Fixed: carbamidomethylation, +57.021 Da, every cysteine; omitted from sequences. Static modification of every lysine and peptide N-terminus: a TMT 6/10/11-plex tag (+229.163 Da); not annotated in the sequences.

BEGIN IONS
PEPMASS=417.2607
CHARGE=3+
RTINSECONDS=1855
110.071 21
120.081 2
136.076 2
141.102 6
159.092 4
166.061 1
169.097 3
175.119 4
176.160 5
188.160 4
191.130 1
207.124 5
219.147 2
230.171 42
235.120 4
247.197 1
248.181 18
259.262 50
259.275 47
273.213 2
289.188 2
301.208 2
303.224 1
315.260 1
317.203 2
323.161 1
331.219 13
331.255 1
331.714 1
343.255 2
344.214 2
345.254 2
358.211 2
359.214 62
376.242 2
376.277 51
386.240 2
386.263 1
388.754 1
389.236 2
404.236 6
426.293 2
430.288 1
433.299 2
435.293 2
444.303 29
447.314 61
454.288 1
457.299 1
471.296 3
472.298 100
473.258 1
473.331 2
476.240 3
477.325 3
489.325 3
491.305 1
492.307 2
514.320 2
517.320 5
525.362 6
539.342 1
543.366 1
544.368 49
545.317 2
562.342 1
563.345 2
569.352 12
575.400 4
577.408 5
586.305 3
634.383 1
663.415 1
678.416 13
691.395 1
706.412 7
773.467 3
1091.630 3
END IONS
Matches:
1. EIPHPAK (confidence 99%)
PTMs: only the fixed ones
Elemental formula: C52[13C]8H98N12[15N]2O14
Calculated monoisotopic mass: 1248.7596 Da
Error: +0.5 ppm
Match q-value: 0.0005
Protein: Broad specificity amino-acid racemase RacX (racX, P32960)
Residues: 110-116
Taxon: Bacillus subtilis
Residues whose order the peaks leave open: none
Peaks accounted for:
110.07: imm(H)
141.10: int PA-CO
169.10: int PA
207.12: int PH-CO
230.17: tag ion
235.12: int PH
331.22: a1
359.21: b1
376.28: y1
430.29: y2-NH3
444.30: a2
447.31: y2
454.29: b2-H2O
472.30: b2
544.37: y3
569.35: b3
663.42: y4-H2O
678.42: a4
706.41: b4

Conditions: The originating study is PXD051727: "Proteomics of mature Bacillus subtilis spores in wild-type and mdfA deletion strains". The sample was sourced from Bacillus subtilis PY79. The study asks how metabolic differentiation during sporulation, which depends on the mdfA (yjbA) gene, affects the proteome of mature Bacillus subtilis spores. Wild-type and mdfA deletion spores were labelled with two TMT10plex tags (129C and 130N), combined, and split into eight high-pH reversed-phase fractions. Digested with trypsin. Acquired on Orbitrap Fusion.